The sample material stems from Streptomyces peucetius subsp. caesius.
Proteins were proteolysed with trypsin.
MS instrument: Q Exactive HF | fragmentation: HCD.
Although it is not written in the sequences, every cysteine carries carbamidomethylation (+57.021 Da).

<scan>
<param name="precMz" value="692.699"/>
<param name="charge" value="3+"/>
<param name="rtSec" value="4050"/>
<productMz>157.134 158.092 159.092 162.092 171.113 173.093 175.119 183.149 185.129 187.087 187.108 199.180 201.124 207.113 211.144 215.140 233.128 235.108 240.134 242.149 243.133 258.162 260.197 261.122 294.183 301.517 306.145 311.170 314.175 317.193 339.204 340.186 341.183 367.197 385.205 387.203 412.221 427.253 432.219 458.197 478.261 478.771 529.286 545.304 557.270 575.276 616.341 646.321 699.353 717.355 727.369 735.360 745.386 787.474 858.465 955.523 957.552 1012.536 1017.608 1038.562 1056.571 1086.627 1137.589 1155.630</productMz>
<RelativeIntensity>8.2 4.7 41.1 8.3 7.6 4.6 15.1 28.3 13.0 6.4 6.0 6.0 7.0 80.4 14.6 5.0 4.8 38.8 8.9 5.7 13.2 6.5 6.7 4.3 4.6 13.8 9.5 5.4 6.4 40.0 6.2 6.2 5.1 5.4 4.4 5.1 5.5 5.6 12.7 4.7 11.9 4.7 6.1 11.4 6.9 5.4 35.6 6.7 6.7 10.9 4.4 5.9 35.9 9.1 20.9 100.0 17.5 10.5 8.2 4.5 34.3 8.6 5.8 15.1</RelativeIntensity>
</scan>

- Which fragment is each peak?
  157.134 internal-AL-CO; 158.092 y1-NH3+; 159.092 imm(W); 171.113 internal-VA; 173.093 internal-AT; 175.119 y1+; 183.149 internal-PL-CO; 185.129 internal-AL; 187.108 internal-SV; 201.124 internal-VT; 207.113 a2+; 211.144 internal-PL; 215.140 internal-LE-CO; 235.108 b2+; 242.149 internal-VAA; 243.133 internal-LE; 306.145 b3+; 317.193 y3+; 340.186 internal-PLE; 387.203 internal-WVT; 427.253 internal-LEAL; 432.219 y4+; 478.261 y9++; 545.304 y5+; 575.276 b6-H2O+; 616.341 y6+; 646.321 b7-H2O+; 717.355 b8-H2O+; 727.369 y7-H2O+; 735.360 b8+; 745.386 y7+; 858.465 y8+; 955.523 y9+; 1038.562 y10-H2O+; 1056.571 y10+; 1155.630 y11+

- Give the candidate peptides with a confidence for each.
  SFATSVAAWVTPLEALDAAR
Certainty: 99%
Runners-up: -

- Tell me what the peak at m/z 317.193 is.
  It is y3+ at m/z 317.193: the last 3 residues (AAR), charge 1+.

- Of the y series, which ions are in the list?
  y1, y3, y4, y5, y6, y7, y8, y9, y10 and y11.